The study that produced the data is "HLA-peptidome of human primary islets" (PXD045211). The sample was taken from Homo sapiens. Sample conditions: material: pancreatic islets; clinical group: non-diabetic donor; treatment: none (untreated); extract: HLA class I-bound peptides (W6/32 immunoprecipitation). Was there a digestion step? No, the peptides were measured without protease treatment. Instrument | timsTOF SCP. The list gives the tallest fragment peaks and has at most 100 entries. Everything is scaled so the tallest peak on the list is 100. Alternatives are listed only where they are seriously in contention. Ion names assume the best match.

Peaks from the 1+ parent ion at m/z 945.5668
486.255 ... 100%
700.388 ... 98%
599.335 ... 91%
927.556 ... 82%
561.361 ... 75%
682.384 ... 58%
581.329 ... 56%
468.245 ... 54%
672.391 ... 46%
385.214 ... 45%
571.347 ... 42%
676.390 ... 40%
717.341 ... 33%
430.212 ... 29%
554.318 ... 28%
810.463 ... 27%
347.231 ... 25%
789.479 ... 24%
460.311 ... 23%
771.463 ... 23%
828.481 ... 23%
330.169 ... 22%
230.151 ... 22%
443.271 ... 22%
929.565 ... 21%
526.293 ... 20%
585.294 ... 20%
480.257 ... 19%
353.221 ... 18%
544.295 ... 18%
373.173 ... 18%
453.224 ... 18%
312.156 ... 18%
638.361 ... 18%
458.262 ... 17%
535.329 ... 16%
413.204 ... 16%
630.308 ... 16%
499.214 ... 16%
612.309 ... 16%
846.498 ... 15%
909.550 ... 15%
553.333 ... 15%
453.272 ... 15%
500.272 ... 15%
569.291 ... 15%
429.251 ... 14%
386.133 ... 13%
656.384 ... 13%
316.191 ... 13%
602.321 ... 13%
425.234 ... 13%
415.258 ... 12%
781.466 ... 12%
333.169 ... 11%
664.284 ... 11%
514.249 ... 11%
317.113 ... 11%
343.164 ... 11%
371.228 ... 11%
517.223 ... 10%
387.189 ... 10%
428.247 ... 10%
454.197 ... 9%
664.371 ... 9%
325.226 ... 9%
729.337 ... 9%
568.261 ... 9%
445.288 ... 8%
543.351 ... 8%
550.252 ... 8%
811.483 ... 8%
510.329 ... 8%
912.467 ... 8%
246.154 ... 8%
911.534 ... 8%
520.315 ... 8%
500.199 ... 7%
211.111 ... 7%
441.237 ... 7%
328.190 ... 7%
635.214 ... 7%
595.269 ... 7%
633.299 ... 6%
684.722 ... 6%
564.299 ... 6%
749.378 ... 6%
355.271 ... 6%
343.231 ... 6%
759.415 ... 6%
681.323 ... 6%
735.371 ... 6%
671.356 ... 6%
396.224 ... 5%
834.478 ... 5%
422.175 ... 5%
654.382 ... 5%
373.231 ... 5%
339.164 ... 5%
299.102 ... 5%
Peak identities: y3 +TKV at 347.231, y4 +L at 460.311, y5 +T at 561.361, y6 +D at 676.390, y7 +L at 789.479, b4 at 385.214, b5 +T at 486.255, b6 +L at 599.335, b7 +T at 700.388, b8 +K at 828.481, y5-18 at 543.351, y7-18 at 771.463, b5-18 at 468.245, b6-18 at 581.329, b7-18 at 682.384, b8-18 at 810.463, a5 at 458.262, a6 at 571.347, a7 at 672.391, parent-18 at 927.556, TK internal at 230.151, LDT-18 internal at 312.156, TLT internal at 316.191, LTK-18 internal at 325.226, VLD internal at 328.190, LDT internal at 330.169, LTK internal at 343.231
Peptide matches:
  GVLDTLTKV: high
Precursor mass error: +5.6 ppm; Matched intensity: 55%; Neutral mass: 944.560 Da; Stretches of unproven order: G1-V2